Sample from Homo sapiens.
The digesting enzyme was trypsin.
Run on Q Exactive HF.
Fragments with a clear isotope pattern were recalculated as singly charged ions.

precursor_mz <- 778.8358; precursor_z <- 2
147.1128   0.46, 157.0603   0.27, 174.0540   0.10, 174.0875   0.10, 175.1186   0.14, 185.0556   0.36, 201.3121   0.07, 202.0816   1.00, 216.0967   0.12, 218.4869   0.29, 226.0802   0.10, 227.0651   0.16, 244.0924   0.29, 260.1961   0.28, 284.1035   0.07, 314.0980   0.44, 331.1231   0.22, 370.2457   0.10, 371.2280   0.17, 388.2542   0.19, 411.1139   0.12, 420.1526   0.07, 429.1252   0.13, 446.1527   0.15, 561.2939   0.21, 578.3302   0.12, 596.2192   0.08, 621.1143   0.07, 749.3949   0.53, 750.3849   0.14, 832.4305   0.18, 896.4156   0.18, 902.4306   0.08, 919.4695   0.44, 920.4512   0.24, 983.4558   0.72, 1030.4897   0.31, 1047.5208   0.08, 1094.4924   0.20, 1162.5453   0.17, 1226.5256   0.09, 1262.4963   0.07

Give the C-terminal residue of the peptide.
The residue is lysine (K).

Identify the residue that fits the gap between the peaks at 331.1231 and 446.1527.
Measured gap 115.0296 versus residue mass 115.0269: a match to aspartate (D).

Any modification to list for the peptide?
Yep: oxidation on M7 and oxidation to kynurenine on W10.

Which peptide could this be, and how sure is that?
1. SNEDQSM[Oxidation]GNW[Trp->Kynurenin]QIK	fairly confident

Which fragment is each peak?
y1 147.1128, a2 174.0875, b2-NH3 185.0556, b2 202.0816, int QS 216.0967, int NE-H2O 226.0802, int NE 244.0924, y2 260.1961, b3-NH3 314.0980, b3 331.1231, y3-H2O 370.2457, y3-NH3 371.2280, y3 388.2542, int QSM[Oxidation]G 420.1526, b4-NH3 429.1252, b4 446.1527, y4-NH3 561.2939, y4 578.3302, y6 749.3949, y7-CH4SO 832.4305, y7 896.4156, y8 983.4558, y9-CH4SO 1047.5208, y9-NH3 1094.4924, y10-CH4SO 1162.5453, y10 1226.5256

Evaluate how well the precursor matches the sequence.
Theoretical m/z = 778.8359, thus error = -0.2 ppm.

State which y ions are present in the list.
y1, y2, y3, y4, y6, y7, y8 and y10.